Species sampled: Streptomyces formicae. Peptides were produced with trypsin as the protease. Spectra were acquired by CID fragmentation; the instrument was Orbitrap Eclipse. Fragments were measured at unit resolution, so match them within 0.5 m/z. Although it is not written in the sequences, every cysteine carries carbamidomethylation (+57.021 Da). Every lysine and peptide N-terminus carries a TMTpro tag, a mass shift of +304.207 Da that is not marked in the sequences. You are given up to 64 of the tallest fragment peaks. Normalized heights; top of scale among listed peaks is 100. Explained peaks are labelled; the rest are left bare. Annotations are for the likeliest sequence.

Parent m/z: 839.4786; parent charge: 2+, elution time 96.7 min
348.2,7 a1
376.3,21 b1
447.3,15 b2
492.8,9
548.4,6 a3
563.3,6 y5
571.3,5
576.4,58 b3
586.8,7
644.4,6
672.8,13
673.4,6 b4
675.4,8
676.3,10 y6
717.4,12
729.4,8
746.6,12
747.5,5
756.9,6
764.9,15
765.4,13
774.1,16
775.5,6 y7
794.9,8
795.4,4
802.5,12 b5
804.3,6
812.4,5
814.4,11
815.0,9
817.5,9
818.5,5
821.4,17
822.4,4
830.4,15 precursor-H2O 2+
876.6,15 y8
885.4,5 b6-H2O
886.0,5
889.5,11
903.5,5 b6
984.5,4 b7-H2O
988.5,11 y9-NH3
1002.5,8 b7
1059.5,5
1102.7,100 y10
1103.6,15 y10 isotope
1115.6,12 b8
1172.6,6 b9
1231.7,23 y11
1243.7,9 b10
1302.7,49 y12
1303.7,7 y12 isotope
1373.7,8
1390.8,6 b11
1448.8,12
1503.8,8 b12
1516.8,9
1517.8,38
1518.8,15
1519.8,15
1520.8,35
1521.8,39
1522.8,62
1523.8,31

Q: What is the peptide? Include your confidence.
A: AAEPETVLGAFLR, probability 0.99

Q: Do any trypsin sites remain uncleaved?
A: None present.

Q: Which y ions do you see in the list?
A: y5, y6, y7, y8, y10, y11 and y12.

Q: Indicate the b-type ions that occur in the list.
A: b1, b2, b3, b4, b5, b6, b7, b8, b9, b10, b11 and b12.

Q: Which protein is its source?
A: Tetratricopeptide repeat protein (J4032_33620, A0ABY3WUH3), residues 391 to 403; the same sequence is also encoded elsewhere (other genes: 1).